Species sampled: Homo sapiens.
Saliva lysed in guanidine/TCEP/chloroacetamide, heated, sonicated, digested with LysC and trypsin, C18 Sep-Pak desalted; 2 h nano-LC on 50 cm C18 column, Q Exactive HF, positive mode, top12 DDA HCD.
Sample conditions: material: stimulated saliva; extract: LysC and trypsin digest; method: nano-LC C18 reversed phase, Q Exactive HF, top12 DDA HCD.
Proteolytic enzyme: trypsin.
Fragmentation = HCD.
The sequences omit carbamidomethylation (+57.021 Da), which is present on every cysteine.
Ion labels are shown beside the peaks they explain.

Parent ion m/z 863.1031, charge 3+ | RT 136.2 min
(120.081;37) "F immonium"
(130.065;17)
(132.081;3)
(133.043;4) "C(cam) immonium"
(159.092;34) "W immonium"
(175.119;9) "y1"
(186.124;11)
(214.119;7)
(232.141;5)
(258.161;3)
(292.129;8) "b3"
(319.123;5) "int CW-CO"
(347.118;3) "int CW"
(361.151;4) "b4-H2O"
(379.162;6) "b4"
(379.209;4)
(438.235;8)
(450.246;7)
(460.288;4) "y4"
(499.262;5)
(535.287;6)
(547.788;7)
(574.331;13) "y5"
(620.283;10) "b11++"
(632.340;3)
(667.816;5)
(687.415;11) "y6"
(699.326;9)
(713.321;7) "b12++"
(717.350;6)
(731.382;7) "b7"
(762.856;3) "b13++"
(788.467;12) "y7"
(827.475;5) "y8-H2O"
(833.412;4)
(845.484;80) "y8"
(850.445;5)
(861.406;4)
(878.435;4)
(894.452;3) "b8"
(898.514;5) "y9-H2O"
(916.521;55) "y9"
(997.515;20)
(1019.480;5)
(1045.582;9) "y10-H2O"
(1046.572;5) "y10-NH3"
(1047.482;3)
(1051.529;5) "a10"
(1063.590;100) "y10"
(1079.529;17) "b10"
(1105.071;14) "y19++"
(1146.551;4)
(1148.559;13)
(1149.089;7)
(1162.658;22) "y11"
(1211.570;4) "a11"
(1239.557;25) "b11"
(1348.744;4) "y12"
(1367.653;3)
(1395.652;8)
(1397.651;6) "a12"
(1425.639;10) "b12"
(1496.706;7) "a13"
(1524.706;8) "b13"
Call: SGFSPVRYGQCWVFAGTLNTALR (confidence 99%)
Mods: only the fixed ones | Elemental formula: C117H175N33O32S | Calculated mass: 2586.2802 Da | Error: +2.8 ppm | Bond coverage: 15 of 22 | Protein: Protein-glutamine gamma-glutamyltransferase E (TGM3, Q08188) | Residues: 263-285 | Organism: Homo sapiens | Measured neutral mass: 2586.287 Da | Residues the ladder does not order: S1-F3, P5-R7, G9-Q10, T20-L22